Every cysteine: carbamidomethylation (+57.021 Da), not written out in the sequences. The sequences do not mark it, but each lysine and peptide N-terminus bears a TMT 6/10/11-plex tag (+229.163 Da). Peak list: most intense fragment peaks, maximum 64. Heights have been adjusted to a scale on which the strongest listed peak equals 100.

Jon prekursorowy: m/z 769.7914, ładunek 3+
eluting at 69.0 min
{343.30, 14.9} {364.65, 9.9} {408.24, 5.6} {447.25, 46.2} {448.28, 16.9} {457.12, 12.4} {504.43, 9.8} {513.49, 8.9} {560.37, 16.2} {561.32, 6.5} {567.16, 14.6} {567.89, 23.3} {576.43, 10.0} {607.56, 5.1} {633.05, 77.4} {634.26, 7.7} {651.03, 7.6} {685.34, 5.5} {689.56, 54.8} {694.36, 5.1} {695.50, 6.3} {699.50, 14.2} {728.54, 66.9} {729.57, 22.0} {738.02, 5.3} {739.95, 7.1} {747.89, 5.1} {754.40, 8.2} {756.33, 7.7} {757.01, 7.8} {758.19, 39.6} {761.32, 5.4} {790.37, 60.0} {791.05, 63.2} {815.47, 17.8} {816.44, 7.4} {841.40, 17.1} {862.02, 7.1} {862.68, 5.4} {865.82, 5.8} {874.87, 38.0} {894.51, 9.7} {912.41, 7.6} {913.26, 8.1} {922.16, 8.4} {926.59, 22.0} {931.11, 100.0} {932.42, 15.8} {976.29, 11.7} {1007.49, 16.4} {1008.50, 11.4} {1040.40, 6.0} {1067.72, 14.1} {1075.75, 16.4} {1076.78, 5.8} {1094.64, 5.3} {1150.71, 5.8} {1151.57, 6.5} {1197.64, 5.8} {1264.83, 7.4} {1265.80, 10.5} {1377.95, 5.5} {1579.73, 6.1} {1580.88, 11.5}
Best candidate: LPEDPLLSGLLDSPALKA
Posterior probability: 99%
Formula: C100[13C]8H181N21[15N]2O31; Calculated monoisotopic mass: 2306.3503 Da; Error: +0.9 ppm; Matched intensity: 62%; Bond coverage: 11 of 17; Species: Homo sapiens; Observed mass: 2306.352 Da
Assignments:
  447.25 y2
  560.37 y3
  728.54 y5
  364.65 y5++
  815.47 y6
  408.24 y6++
  607.56 y10++
  651.03 y11++
  343.30 b1
  894.51 b6
  1007.49 b7
  504.43 b7++
  1094.64 b8
  1151.57 b9
  576.43 b9++
  1264.83 b10
  633.05 b10++
  1377.95 b11
  689.56 b11++
  1579.73 b13
  790.37 b13++
  874.87 b15++
  931.11 b16++
  912.41 y7-H2O
  738.02 b12-H2O++
  922.16 b16-H2O++
  448.28 y2 isotope
  561.32 y3 isotope
  729.57 y5 isotope
  816.44 y6 isotope
  1008.50 b7 isotope

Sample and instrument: The sample originates from Homo sapiens. The study evaluates how the choice of heating temperatures affects the sensitivity of the proteome integral solubility alteration (PISA) thermal shift assay. Human cell line lysate was treated with a ligand (here 10 mM NAD) or control, heated at selected temperatures (52 and 54 °C), and the soluble fractions were compared by TMT-based quantitative proteomics. Protein digestion was performed with trypsin. The instrument in this experiment was Orbitrap Fusion; ions were fragmented by CID. Fragments were measured at unit resolution, so match them within 0.5 m/z.